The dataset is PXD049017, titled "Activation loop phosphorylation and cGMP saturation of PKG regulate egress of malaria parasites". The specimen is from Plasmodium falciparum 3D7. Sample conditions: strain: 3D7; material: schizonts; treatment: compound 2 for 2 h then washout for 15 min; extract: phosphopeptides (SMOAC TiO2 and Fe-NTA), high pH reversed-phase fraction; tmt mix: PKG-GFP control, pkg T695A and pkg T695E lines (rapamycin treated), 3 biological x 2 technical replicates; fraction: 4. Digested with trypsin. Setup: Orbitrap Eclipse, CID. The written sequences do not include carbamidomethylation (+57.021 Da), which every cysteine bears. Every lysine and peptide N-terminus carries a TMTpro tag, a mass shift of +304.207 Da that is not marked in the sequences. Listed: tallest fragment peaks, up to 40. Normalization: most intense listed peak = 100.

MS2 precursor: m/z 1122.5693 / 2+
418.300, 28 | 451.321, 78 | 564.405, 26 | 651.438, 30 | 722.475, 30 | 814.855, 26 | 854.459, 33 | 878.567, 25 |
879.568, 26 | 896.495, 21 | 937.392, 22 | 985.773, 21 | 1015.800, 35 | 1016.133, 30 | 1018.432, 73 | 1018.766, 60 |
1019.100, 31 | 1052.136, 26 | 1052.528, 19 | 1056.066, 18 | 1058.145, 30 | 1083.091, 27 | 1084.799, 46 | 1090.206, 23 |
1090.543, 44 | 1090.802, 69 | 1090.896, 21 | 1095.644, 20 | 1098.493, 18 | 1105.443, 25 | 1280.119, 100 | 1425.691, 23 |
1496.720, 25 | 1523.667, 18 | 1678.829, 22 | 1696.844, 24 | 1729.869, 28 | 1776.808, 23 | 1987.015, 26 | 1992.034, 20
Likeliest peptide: IGYTDS[+79.9663]ESEGVASIK
Confidence: 0.70
Could also be: IGYTDSES[+79.9663]EGVASIK (prob. 0.25)
Neutral mass: 2243.124 Da
Peak assignments for the leading candidate: y1 at 451.321, y2 at 564.405, y3 at 651.438, y4 at 722.475, y6 at 878.567, b1 at 418.300, b5 at 854.459, b7-H3PO4 at 1052.528, y6 iso1 at 879.568